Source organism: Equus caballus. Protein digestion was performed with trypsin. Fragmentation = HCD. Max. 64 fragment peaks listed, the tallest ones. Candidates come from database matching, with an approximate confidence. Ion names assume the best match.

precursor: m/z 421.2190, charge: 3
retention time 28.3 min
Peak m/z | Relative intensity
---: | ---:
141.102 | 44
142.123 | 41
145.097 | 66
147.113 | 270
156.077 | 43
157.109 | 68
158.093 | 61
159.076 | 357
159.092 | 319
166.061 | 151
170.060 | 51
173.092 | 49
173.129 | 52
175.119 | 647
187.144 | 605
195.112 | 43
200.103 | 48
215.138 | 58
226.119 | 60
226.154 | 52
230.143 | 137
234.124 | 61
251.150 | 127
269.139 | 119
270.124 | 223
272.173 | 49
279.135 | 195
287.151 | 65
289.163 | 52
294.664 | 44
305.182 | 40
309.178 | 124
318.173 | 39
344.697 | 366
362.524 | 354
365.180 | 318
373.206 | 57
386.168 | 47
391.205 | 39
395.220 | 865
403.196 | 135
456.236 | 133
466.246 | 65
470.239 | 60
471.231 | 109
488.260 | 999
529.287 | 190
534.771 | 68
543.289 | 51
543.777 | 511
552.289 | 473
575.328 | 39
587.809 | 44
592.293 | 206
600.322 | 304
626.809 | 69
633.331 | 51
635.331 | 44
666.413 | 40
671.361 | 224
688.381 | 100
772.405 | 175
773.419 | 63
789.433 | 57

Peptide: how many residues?
Length: 12 residues.

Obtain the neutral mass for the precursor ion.
The value is 1260.635 Da, the product of (m/z − 1.00728) and 3.

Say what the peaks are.
145.097: internal TA-CO | 157.109: y1-H2O | 158.093: y1-NH3 | 159.076: b2 | 159.092: imm. W | 173.092: internal TA | 175.119: y1 | 200.103: internal AQ | 309.178: y6²⁺ | 344.697: y7²⁺ | 395.220: y8²⁺ | 488.260: y9²⁺ | 529.287: y5-NH3 | 543.289: y10-H2O²⁺ | 543.777: y10-NH3²⁺ | 552.289: y10²⁺ | 587.809: y11²⁺ | 600.322: y6-NH3 | 671.361: y7-NH3 | 688.381: y7 | 772.405: y8-NH3 | 789.433: y8

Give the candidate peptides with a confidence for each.
1) SAQWTAAGRGTR, probability 99%

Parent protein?
Outer dynein arm-docking complex subunit 2 (ODAD2, F6UYH7), residues 8 to 19.

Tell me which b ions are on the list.
b2.